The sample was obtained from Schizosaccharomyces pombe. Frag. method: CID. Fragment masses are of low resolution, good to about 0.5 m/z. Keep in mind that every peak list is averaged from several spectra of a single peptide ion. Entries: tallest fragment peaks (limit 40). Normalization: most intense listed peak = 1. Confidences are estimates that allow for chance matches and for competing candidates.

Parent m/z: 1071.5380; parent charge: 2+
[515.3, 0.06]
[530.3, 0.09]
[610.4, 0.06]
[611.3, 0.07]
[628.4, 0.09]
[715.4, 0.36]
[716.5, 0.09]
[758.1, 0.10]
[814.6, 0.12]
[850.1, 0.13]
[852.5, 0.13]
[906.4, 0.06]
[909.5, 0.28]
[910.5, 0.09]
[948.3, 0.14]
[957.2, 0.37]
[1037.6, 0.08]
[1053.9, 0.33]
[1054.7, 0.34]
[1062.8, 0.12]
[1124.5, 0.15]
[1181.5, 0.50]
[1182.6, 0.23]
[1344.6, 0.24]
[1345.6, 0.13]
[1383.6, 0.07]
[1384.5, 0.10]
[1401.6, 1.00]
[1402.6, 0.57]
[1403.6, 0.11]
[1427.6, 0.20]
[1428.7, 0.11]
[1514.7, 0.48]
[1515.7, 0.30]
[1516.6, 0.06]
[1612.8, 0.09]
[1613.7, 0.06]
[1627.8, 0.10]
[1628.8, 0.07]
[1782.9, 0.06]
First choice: NDTLAIIGYGSQGHGQGLNAR
Match probability: 0.99
Mods: none
Chemical formula: C90H144N30O31
Calculated mass: 2141.0614 Da
Bonds covered: 15 of 20
Protein match: Probable ketol-acid reductoisomerase, mitochondrial (ilv5, P78827)
Protein's organism: Schizosaccharomyces pombe
Order taken from the database: N1-D2, G15-Q16, G17-L18, N19-R21
Peak assignments: 1401.6 (y14), 1402.6 (y14 isotope), 1181.5 (y12), 1514.7 (y15), 957.2 (y19++), 715.4 (y7), 1515.7 (y15 isotope), 909.5 (y9), 1344.6 (y13), 1182.6 (y12 isotope), 1427.6 (b14), 1124.5 (y11), 1345.6 (y13 isotope), 850.1 (y17++), 852.5 (y8), 1062.8 (precursor-H2O++), 814.6 (y16++), 1428.7 (b14 isotope), 1627.8 (y16), 1384.5 (y14-NH3), 758.1 (y15++), 530.3 (y5), 910.5 (y9 isotope), 1612.8 (b16), 716.5 (y7 isotope), 628.4 (b6), 1037.6 (y10), 1628.8 (y16 isotope), 1383.6 (y14-H2O), 611.3 (b6-NH3), 906.4 (y18++), 515.3 (b5), 610.4 (b6-H2O), 1613.7 (b16 isotope), 1782.9 (b18)